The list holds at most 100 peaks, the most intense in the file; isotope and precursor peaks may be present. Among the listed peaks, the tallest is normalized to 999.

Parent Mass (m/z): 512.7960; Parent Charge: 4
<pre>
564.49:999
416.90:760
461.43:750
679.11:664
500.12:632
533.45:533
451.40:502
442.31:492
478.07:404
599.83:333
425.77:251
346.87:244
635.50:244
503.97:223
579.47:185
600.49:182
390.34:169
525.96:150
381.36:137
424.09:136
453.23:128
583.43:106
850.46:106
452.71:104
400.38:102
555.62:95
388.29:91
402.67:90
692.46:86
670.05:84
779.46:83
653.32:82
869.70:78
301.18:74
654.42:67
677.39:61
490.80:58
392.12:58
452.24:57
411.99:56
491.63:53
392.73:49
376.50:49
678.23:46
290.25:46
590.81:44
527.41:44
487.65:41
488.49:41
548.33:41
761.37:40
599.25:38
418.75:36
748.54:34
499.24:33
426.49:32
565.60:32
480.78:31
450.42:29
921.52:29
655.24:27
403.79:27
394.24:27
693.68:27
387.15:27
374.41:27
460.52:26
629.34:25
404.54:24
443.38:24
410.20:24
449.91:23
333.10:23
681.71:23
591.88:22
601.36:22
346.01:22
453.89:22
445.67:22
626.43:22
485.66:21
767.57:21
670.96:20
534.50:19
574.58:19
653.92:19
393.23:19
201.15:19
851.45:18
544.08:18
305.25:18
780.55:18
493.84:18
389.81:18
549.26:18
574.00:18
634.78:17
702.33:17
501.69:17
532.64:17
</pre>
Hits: {"(tmtpro)-NC(cam)LSAAEDK(tmtpro)K(tmtpro)": 0.99}
Mods: a TMTpro tag on the N-terminus, carbamidomethylation on C2, a TMTpro tag on K9 and a TMTpro tag on K10
Elemental formula: C69[13C]21H153N17[15N]6O27S
Calculated monoisotopic mass: 2047.1554 Da
Error: -0.2 ppm
Share of listed intensity explained: 65%
Bonds covered: 8 of 9
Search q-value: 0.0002
Protein: Core histone macro-H2A.2 (Macroh2a2, Q8CCK0)
Protein positions: 296-305
Observed mass: 2047.155 Da
Assigned peaks:
b3^2	346.87
b4^2	390.34
y5^3	400.38
b5-18^2	416.90
y6^3	424.09
b5^2	425.77
y2^2	442.31
y1	451.40
y1 M+1	452.24
y7^3	453.23
b6^2	461.43
y3^2	500.12
b7^2	525.96
y4^2	564.49
b2	579.47
b8^2	583.43
y5^2	599.83
y6^2	635.50
y7-18^2	670.05
y7^2	679.11
b3	692.46
b4	779.46
b4 M+1	780.55
b5	850.46
b5 M+1	851.45
b6	921.52

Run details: The origin of the sample is Mus musculus. Half retinas extracted in methanol:acetonitrile:water, protein pellets resolubilized, reduced, alkylated, trypsin digested, C18 cleaned, TMTpro 16-plex labelled with pooled carrier; nanoLC 180 min on Orbitrap Eclipse with FAIMS, SPS MS3 real-time search, positive mode. The sample: material: retina; mixed conditions: nine mouse strains at 4, 12 and 18 months, both sexes, plus pooled carrier channel. Enzyme used for proteolysis: trypsin. Spectra were recorded on Orbitrap Eclipse using CID fragmentation. Fragment m/z values are accurate only to about 0.5.